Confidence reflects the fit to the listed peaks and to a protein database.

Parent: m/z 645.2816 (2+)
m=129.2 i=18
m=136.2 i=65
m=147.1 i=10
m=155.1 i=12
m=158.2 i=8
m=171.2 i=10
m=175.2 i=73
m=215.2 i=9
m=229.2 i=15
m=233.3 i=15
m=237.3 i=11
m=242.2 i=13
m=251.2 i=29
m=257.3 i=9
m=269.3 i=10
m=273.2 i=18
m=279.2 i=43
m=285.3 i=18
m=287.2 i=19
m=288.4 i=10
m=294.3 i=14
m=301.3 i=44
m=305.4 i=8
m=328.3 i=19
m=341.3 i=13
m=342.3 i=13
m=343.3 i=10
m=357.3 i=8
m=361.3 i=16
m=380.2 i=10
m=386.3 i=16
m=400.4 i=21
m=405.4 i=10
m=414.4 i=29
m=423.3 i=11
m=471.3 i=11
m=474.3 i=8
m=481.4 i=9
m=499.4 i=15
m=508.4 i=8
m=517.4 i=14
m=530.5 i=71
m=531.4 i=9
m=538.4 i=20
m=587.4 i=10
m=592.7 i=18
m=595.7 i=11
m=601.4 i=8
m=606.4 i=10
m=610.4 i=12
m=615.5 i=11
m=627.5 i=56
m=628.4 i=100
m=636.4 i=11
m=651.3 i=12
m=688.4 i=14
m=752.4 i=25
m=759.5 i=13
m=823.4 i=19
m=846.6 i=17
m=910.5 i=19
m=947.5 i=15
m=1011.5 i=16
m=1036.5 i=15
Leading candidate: YDTSATLDEM[+15.9949]K, 99%
Theoretical neutral mass: 1288.5493 Da; Explained intensity: 21%; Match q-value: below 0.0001; Order taken from the database: Y1-D2, A5-T6, L7-D8
Annotated peaks:
* 129.2 = y1-H2O
* 147.1 = y1
* 251.2 = a2
* 279.2 = b2
* 294.3 = y2
* 380.2 = b3
* 423.3 = y3
* 538.4 = y4 or b5
* 636.4 = precursor-H2O++
* 651.3 = y5
* 752.4 = y6 or b7
* 823.4 = y7
* 910.5 = y8
* 1011.5 = y9

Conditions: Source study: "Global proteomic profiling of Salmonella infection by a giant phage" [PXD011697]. Source organism: Salmonella phage SPN3US. Conditions of this sample: material: cells; medium: M9CA medium with glucose. The protease here was trypsin. Mass spectrometer used: Orbitrap Fusion Lumos. Fragment tolerance: 0.5 m/z.